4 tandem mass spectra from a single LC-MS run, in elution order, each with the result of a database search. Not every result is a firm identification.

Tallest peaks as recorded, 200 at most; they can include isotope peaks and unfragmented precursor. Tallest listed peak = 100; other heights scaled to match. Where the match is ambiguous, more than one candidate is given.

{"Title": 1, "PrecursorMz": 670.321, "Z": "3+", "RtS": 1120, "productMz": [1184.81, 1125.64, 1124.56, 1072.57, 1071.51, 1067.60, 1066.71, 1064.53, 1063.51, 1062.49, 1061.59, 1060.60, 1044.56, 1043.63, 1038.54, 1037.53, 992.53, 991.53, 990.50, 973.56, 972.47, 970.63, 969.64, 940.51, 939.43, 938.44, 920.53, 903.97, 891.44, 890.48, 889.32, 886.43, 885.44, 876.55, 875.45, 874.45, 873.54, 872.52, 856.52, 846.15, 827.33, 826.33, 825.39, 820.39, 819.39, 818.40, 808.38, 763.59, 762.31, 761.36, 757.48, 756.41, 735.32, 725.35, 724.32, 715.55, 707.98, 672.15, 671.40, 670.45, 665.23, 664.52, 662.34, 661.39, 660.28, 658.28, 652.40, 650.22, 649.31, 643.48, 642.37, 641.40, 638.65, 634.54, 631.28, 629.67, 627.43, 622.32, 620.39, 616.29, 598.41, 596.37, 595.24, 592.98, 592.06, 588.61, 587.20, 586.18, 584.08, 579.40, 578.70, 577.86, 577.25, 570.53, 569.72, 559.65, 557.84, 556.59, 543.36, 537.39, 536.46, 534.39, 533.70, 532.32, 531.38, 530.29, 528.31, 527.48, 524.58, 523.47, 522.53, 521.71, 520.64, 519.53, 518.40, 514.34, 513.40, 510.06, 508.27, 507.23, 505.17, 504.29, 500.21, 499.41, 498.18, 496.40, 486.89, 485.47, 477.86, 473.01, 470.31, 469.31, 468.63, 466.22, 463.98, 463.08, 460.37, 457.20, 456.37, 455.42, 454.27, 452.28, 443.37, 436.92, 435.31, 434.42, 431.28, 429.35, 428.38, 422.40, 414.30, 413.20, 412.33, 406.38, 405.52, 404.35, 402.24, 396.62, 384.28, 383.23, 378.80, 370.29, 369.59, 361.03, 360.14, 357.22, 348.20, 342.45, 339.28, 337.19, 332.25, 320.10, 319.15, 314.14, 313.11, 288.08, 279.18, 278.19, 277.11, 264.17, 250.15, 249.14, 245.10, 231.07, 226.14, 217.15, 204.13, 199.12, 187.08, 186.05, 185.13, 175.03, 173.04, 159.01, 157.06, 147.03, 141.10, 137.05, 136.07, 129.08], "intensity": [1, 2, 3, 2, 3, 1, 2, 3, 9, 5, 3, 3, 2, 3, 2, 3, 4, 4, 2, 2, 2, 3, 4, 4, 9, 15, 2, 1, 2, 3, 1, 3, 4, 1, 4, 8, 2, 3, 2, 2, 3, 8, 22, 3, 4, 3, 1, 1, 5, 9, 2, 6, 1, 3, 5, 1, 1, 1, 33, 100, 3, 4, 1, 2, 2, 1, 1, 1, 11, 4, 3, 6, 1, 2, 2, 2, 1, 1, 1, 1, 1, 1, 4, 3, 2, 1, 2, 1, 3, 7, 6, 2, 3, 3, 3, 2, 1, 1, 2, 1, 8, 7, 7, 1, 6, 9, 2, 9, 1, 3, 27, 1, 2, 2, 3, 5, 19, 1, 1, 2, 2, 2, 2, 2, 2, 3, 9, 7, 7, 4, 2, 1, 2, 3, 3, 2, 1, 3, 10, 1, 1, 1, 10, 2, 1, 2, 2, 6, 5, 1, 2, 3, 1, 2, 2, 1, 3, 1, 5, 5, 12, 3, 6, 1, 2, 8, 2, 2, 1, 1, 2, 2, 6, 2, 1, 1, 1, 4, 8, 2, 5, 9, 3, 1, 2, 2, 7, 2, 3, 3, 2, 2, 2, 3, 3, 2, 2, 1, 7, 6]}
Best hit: RAEVGKDESVITEEM[Oxidation]N[Deamidated]GK
ID confidence: 99%
Mods: oxidation on M15 and deamidation on N16 | Molecular formula: C81H137N23O34S | Backbone bonds with an ion: 14 of 17 | Protein's organism: Mus musculus | Observed mass: 2007.941 Da
Annotation: 204.13 is y2, 319.15 is y3, 357.22 is b3, 378.80 is b7++, 443.37 is b8++, 456.37 is b4, 457.20 is b4 isotope, 466.22 is y4, 486.89 is b9++, 513.40 is b5, 514.34 is b5 isotope, 527.48 is b10-H2O++, 536.46 is b10++, 577.25 is y5-H2O, 592.98 is b11++, 595.24 is y5, 596.37 is y5 isotope, 641.40 is b6, 642.37 is b6 isotope, 643.48 is b12++, 724.32 is y6, 725.35 is y6 isotope, 756.41 is b7, 757.48 is b7 isotope, 808.38 is y7-NH3, 825.39 is y7, 826.33 is y7 isotope, 885.44 is b8, 938.44 is y8, 939.43 is y8 isotope, 972.47 is b9, 1037.53 is y9, 1038.54 is y9 isotope, 1071.51 is b10, 1124.56 is y10, 1125.64 is y10 isotope

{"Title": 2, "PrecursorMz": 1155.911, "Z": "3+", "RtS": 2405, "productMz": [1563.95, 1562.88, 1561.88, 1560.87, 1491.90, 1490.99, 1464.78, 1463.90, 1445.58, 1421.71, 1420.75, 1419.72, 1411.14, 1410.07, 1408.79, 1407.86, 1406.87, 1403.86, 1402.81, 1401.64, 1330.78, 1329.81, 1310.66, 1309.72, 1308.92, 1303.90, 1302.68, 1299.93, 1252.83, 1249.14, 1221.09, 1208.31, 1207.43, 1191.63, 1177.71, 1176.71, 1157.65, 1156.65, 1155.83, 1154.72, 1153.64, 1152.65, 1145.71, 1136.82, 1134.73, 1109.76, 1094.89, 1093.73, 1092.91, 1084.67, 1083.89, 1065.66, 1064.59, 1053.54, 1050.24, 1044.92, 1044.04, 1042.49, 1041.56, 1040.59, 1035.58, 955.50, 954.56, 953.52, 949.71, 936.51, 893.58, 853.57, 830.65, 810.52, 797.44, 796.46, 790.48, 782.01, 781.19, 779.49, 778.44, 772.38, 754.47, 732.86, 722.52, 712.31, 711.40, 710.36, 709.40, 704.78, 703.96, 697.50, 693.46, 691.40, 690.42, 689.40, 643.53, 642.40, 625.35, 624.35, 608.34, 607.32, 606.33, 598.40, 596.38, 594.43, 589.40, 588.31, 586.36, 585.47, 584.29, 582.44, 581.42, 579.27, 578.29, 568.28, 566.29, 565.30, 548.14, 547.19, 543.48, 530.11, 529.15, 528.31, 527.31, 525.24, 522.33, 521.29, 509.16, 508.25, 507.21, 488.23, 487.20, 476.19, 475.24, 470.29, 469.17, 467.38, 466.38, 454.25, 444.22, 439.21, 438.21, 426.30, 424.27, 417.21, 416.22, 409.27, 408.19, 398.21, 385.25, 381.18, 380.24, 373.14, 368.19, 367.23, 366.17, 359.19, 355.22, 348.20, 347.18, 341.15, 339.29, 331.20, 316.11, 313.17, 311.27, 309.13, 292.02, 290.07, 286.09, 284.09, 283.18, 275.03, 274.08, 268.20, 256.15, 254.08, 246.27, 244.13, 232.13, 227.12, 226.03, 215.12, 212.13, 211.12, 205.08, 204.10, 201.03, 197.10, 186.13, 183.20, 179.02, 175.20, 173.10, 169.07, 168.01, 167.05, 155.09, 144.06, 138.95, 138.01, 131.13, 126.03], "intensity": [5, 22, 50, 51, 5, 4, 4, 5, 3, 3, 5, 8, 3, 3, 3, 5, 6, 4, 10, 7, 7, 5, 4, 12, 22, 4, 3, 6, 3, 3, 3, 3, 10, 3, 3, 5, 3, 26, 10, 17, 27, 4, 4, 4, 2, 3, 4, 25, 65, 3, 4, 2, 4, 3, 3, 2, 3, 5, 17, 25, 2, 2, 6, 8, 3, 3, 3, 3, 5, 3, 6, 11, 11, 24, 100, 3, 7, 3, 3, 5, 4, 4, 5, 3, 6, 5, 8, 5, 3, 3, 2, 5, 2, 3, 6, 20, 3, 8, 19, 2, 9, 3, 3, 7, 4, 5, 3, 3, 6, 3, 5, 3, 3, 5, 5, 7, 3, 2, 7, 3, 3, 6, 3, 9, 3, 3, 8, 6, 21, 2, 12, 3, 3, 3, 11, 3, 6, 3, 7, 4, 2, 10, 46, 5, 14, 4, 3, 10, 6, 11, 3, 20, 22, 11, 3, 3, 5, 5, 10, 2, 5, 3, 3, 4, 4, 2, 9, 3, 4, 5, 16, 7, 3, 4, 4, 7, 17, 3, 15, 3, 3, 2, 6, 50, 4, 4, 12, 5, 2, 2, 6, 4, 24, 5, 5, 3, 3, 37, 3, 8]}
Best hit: [Carbamyl]-SLDGAPIGVVDQSPPGEGSVPGPGVISYTTIQDGR
ID confidence: 90%
Mods: carbamylation on the N-terminus | Molecular formula: C149H237N41O54 | Backbone bonds with an ion: 22 of 34 | Protein's organism: Mus musculus | Observed mass: 3464.711 Da
Annotation: 131.13 is b1, 175.20 is y1, 232.13 is y2, 244.13 is b2, 331.20 is a3, 347.18 is y3, 359.19 is b3, 398.21 is b4-H2O, 416.22 is b4, 417.21 is b4 isotope, 475.24 is y4, 476.19 is y4 isotope, 487.20 is b5, 488.23 is b5 isotope, 584.29 is b6, 588.31 is y5, 589.40 is y5 isotope, 689.40 is y6, 690.42 is y6 isotope, 703.96 is y13++, 754.47 is b8, 781.19 is y15++, 790.48 is y7, 853.57 is b9, 953.52 is y8, 954.56 is y8 isotope, 1040.59 is y9, 1041.56 is y9 isotope, 1092.91 is y22++, 1153.64 is y10, 1154.72 is y10 isotope, 1309.72 is y12, 1310.66 is y12 isotope, 1406.87 is y13, 1407.86 is y13 isotope, 1560.87 is y15, 1561.88 is y15 isotope

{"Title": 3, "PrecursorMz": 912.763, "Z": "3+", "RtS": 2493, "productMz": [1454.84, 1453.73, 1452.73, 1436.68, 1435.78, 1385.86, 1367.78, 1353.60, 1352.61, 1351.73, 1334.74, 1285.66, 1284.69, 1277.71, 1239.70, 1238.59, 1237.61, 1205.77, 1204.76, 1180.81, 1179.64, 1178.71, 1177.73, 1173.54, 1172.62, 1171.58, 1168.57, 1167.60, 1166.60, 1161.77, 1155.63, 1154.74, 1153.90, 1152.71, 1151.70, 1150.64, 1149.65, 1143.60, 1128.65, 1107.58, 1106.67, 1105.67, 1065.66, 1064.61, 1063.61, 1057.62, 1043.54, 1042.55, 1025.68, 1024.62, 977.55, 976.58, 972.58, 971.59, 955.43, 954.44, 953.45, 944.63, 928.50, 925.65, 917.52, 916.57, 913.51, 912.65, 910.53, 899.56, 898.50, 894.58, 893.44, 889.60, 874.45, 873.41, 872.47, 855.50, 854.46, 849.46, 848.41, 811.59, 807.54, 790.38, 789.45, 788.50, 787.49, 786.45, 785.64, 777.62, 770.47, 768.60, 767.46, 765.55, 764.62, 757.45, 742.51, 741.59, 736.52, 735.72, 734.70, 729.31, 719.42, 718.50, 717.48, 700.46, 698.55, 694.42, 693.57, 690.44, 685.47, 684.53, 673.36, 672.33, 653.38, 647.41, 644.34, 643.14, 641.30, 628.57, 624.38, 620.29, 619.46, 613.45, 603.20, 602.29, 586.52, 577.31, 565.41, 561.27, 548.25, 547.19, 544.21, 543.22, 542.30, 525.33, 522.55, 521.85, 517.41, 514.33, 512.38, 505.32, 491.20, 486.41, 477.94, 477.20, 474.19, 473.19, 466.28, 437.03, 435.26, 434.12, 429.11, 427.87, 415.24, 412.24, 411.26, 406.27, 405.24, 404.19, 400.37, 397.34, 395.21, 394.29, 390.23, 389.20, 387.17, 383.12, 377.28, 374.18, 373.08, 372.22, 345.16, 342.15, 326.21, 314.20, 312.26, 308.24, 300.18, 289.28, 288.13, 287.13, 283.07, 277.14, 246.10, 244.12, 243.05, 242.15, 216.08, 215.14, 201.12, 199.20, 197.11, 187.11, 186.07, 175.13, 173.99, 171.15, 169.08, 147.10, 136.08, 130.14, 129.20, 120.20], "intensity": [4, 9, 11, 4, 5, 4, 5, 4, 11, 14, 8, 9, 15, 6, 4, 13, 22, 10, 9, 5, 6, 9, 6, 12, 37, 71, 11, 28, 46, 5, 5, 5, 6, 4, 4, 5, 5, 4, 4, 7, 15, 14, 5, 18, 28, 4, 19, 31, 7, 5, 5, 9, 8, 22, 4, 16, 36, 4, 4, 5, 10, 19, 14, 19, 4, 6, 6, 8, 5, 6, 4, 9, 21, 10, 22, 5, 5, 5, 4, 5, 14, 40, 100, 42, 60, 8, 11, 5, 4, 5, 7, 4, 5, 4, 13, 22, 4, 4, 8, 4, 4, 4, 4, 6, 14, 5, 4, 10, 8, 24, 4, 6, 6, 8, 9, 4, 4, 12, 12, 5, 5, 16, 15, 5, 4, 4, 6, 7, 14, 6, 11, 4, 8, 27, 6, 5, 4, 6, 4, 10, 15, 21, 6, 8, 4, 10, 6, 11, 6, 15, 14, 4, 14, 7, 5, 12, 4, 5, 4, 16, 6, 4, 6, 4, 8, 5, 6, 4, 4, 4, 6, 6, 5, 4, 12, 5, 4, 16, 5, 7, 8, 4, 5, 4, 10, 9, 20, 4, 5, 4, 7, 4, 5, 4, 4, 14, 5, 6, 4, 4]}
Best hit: [Carbamyl]-AYHEQLSVAEITNACFEPANQMVK
ID confidence: 65%
Alternatives: another sequence or form 35%
Observed mass: 2735.267 Da
Annotation: 120.20 is imm. F, 136.08 is imm. Y, 147.10 is y1, 377.28 is y3, 394.29 is y7++, 415.24 is b3, 437.03 is b7++, 486.41 is b8++, 505.32 is y4, 521.85 is b9++, 544.21 is b4, 586.52 is b10++, 619.46 is y5 or y11++, 672.33 is b5, 684.53 is b12-H2O++, 690.44 is y6, 693.57 is b12++, 767.46 is b6-H2O, 770.47 is y7-NH3, 785.64 is b14++ or b6, 787.49 is y7, 788.50 is y7 isotope, 854.46 is b7-H2O, 855.50 is b7-H2O isotope, 872.47 is b7, 873.41 is b7 isotope, 898.50 is y8-H2O, 916.57 is y8, 917.52 is y8 isotope, 953.45 is b8-H2O, 954.44 is b8-H2O isotope, 971.59 is b8, 972.58 is b8 isotope, 976.58 is y18++, 1042.55 is b9, 1043.54 is b9 isotope, 1063.61 is y9, 1064.61 is y9 isotope, 1166.60 is y10, 1167.60 is y10 isotope, 1171.58 is b10, 1172.62 is b10 isotope, 1237.61 is y11, 1238.59 is y11 isotope, 1284.69 is b11, 1285.66 is b11 isotope, 1351.73 is y12, 1352.61 is y12 isotope, 1452.73 is y13, 1453.73 is y13 isotope

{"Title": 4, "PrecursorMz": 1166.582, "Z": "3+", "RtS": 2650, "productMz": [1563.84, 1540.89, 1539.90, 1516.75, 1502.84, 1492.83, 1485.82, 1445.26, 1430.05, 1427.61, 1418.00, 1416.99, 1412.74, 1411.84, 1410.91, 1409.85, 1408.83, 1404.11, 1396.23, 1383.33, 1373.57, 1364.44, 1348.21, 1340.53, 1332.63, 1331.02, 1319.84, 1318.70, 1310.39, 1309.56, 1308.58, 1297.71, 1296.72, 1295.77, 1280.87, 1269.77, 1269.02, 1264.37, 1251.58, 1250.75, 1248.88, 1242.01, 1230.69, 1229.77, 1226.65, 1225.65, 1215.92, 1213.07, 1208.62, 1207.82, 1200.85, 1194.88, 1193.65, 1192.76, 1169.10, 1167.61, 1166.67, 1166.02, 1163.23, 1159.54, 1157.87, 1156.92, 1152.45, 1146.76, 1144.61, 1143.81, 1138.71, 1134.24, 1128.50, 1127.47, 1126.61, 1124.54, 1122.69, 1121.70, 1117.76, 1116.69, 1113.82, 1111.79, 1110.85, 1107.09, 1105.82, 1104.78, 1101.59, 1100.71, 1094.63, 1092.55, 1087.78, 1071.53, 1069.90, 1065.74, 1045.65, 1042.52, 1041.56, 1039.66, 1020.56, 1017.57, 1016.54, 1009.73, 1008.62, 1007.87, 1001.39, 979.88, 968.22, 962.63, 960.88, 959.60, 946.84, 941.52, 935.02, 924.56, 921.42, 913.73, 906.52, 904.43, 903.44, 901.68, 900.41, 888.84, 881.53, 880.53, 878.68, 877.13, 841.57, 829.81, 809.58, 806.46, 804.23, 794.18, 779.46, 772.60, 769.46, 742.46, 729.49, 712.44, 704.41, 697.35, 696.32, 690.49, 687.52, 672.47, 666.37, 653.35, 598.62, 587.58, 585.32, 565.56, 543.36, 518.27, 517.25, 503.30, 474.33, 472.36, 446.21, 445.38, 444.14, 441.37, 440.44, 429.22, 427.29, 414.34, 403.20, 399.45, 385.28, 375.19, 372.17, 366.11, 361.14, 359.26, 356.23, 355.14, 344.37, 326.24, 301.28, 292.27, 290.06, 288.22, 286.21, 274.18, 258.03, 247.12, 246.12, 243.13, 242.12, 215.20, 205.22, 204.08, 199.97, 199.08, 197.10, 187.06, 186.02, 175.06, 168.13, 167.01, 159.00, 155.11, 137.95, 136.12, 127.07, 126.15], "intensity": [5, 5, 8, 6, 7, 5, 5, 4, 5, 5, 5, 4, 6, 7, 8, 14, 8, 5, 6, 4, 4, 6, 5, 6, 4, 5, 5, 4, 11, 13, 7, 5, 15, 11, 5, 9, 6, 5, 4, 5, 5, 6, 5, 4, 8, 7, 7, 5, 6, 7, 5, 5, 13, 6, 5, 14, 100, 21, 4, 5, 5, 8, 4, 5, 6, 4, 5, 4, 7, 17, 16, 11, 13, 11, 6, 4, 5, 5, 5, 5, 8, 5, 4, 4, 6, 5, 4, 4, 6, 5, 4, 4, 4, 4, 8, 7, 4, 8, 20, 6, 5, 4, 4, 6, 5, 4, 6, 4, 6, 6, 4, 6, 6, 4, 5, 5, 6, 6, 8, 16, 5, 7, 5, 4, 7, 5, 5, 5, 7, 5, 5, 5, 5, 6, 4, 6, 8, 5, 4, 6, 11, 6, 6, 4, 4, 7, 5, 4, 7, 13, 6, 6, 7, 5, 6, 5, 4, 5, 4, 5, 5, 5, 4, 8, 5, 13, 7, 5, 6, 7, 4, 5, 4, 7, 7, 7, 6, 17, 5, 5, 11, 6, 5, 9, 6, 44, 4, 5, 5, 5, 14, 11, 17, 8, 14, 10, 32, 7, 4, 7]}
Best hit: GMVWN[Deamidated]TDLVETLELQNLMLCALQTIYGAEAR with an M+1 precursor
ID confidence: 50%
Alternatives: GMVWNTDLVETLELQNLMLCALQTIYGAEAR with an M+2 precursor 30%; another sequence or form 20%
Protein's organism: Mus musculus | Observed mass: 3496.724 Da (M+1 peak)
Annotation (top candidate): 136.12 is imm. Y, 159.00 is imm. W, 288.22 is b3, 375.19 is y3, 474.33 is b4, 503.30 is y5, 666.37 is y6, 779.46 is y7, 880.53 is y8, 881.53 is y8 isotope, 1008.62 is y9, 1009.73 is y9 isotope, 1017.57 is b9, 1101.59 is b19++, 1121.70 is y10, 1192.76 is y11, 1295.77 is y12, 1309.56 is b23++, 1408.83 is y13, 1539.90 is y14, 1540.89 is y14 isotope

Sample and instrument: The sample originates from Mus musculus. Sample details: strain: C57BL/6J; material: sciatic nerve myelin fraction (pooled nerves); extract: myelin isolated by sucrose gradient ultracentrifugation. Proteolysis was carried out with trypsin. The measurements used Orbitrap Fusion Lumos as the mass spectrometer and HCD for fragmentation. Fragments were measured at unit resolution, so match them within 0.5 m/z.